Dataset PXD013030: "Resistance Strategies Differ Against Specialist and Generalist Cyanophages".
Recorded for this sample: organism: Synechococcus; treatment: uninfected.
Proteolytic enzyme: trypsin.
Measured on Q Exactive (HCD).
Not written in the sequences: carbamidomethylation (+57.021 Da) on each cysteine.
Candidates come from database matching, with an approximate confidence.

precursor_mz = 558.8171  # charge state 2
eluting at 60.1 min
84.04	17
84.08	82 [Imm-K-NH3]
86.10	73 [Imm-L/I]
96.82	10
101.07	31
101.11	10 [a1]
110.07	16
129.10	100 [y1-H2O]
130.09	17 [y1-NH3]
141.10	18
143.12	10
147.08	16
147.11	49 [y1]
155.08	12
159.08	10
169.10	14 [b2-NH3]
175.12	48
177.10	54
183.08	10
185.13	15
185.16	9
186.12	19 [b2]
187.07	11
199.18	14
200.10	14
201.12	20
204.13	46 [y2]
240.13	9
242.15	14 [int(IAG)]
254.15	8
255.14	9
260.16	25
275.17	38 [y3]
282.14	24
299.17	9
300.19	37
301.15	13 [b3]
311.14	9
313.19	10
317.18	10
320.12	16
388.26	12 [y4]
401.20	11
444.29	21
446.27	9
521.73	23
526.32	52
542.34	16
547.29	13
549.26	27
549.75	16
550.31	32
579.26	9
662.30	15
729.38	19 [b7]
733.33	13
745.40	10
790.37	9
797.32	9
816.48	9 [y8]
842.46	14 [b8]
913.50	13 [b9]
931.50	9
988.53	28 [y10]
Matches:
1. KGDTVQ[+0.9840]VIAGK, high
Monoisotopic mass: 1115.6186 Da
Mass error: +0.9 ppm
Bonds covered: 7 of 10
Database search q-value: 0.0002
Measured neutral mass: 1115.620 Da
Stretches of unproven order: T4-V7